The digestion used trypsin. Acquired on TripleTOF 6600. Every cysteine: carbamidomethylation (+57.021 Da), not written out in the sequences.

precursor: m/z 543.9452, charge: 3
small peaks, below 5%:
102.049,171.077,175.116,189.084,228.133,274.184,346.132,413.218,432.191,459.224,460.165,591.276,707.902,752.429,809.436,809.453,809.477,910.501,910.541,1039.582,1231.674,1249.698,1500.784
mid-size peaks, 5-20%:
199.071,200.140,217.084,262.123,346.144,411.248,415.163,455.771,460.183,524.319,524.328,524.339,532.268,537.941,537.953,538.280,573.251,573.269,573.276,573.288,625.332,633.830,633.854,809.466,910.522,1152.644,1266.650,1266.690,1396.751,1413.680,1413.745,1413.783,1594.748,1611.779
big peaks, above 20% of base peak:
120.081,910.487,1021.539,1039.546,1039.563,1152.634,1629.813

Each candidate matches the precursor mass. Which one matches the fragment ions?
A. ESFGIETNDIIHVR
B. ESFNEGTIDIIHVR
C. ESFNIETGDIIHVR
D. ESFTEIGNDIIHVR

C; ESFNIETGDIIHVR. b and y ions matched in the spectrum: 10 for A, 11 for B, 15 for C and 10 for D.

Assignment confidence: 99%
Fragment assignments:
  120.081 immonium F
  175.116 y1
  189.084 a2
  199.071 b2-18
  200.140 internal-NI-28
  217.084 b2
  228.133 internal-NI
  274.184 y2
  346.144 b3-18
  411.248 y3
  460.183 b4-18
  524.328 y4
  537.941 precursor-18^3
  538.280 precursor-17^3
  573.269 b5-18
  591.276 b5
  625.332 y11-17^2
  633.854 y11^2
  752.429 y6
  809.466 y7
  910.501 y8
  1021.539 y9-18
  1039.546 y9
  1152.634 y10
  1266.690 y11
  1413.745 y12
  1500.784 y13
  1629.813 precursor